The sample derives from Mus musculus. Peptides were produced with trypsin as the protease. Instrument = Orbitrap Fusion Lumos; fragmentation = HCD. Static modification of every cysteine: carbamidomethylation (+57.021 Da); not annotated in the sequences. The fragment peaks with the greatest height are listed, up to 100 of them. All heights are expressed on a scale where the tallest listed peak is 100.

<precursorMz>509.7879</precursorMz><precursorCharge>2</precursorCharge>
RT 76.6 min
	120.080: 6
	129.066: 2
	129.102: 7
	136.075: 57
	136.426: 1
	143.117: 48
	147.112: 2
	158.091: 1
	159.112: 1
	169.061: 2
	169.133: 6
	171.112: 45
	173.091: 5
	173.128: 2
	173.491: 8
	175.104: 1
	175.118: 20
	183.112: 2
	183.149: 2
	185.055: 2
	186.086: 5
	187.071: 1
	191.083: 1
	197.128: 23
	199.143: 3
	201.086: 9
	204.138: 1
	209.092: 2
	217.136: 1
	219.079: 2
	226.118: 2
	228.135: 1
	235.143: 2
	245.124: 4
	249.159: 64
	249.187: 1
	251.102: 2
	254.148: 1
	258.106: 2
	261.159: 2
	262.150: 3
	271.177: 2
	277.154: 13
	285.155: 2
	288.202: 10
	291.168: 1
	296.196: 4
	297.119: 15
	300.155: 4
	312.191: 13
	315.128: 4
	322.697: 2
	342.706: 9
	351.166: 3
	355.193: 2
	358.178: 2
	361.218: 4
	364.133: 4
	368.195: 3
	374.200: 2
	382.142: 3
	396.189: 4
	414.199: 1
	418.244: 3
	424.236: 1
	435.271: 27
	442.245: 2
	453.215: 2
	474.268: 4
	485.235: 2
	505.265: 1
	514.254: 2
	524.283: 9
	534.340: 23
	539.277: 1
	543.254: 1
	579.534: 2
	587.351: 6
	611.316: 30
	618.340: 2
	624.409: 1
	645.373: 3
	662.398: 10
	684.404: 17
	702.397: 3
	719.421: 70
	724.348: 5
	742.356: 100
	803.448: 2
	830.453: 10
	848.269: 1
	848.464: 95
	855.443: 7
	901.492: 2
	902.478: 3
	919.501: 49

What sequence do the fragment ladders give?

In neutral form, the 2+ precursor at m/z 509.7879 has a mass of 1017.561 Da.

Beginning at water plus a proton (19.018), read the y ions from the C-terminus:
y1 175.118: +156.100 = R
y2 288.202: +113.084 = L/I
y3 435.271: +147.069 = F
y4 534.340: +99.069 = V
y5 662.398: +128.058 = Q
y6 719.421: +57.023 = G
y7 848.464: +129.043 = E
y8 919.501: +71.037 = A
Remainder from the last y ion to MH+: 99.07 = V

b series, read from the N-terminus, beginning at a proton (1.007):
b2 171.112: +170.105 = a gap consistent with A + V, or G + L/I
b3 300.155: +129.043 = E
b5 485.235: +185.080 = a gap consistent with A + N, or G + Q

Answer: the peptide is VAEGQVFLR, with calculated mass 1017.561 Da. The ladders do not distinguish L from I.

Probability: 99%
What each peak is: imm(F) (120.080), a2 (143.117), y1-NH3 (158.091), internal EG-H2O (169.061), b2 (171.112), internal AE-CO (173.091), y1 (175.118), internal GQ (186.086), internal EG (187.071), internal AE (201.086), internal QV (228.135), internal AEG (258.106), internal FL (261.159), y2-NH3 (271.177), internal GQV (285.155), y2 (288.202), internal EGQ-H2O (297.119), b3 (300.155), internal EGQ (315.128), internal EGQV (414.199), y3-NH3 (418.244), y3 (435.271), b5 (485.235), y4 (534.340), y5-NH3 (645.373), y5 (662.398), y6-NH3 (702.397), y6 (719.421), y7-H2O (830.453), y7 (848.464), y8-H2O (901.492), y8-NH3 (902.478), y8 (919.501)
Probably co-isolated: YIMSYVSR (2+, m/z 509.76): y2 (262.150), b2 (277.154), y3 (361.218), y4 (524.283), y5 (611.316), y6 (742.356), y7 (855.443)